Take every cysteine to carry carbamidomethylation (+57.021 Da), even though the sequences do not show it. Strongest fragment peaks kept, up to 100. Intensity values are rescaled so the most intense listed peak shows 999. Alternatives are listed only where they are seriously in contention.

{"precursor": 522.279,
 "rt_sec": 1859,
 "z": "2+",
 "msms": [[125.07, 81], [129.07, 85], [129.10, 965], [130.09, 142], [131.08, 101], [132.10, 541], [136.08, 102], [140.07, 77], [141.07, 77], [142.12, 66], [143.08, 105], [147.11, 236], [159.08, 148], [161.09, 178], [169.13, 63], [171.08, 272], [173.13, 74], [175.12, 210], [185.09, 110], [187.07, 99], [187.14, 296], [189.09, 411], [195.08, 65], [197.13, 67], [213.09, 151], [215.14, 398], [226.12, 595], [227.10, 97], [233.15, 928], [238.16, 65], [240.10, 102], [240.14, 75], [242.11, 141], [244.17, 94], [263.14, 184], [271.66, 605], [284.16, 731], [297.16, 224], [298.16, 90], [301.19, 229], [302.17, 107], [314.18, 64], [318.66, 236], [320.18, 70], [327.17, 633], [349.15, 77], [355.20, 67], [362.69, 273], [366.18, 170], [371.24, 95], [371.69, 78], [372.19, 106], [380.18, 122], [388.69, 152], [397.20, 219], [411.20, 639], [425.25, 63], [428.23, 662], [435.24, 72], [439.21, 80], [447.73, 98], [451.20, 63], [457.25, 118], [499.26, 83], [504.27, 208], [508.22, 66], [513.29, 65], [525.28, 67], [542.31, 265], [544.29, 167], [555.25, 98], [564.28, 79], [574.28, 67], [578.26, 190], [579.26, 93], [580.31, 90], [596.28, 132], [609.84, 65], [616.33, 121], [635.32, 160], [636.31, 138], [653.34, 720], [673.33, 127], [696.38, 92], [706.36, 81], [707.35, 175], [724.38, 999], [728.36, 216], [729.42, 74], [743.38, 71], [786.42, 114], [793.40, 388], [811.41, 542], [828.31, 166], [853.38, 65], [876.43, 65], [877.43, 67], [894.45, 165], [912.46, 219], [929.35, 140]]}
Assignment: KGAGNPQASTL - 0.99
Modifications: none
Monoisotopic mass: 1042.5407 Da
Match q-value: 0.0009
Measured neutral mass: 1042.543 Da
What each peak is: [(129.07, "int. GA"), (131.08, "int. AS-CO"), (132.10, "y1"), (141.07, "int. AS-H2O"), (159.08, "int. AS"), (161.09, "int. ST-CO"), (171.08, "int. ST-H2O"), (189.09, "int. ST"), (215.14, "y2-H2O"), (226.12, "int. PQ"), (233.15, "y2"), (240.14, "b3-NH3"), (263.14, "b6 2+"), (297.16, "b4-NH3"), (302.17, "y3-H2O"), (314.18, "b4"), (318.66, "b7-NH3 2+"), (320.18, "y3"), (327.17, "b7 2+"), (362.69, "b8 2+"), (397.20, "b9-H2O 2+"), (411.20, "b5-NH3"), (428.23, "b5"), (447.73, "b10-H2O 2+"), (525.28, "b6"), (616.33, "y6"), (636.31, "b7-NH3"), (653.34, "b7"), (696.38, "a8"), (706.36, "b8-H2O"), (707.35, "b8-NH3"), (724.38, "b8"), (793.40, "b9-H2O"), (811.41, "b9"), (894.45, "b10-H2O"), (912.46, "b10")]

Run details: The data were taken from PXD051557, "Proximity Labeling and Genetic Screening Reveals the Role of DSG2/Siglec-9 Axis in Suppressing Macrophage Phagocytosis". The sample material stems from Homo sapiens. Recorded for this sample: strain: A375 melanoma cell line; material: cells; extract: streptavidin enrichment of biotinylated proteins. Protein cleavage by trypsin. Fragmentation by HCD; spectra measured on Q Exactive.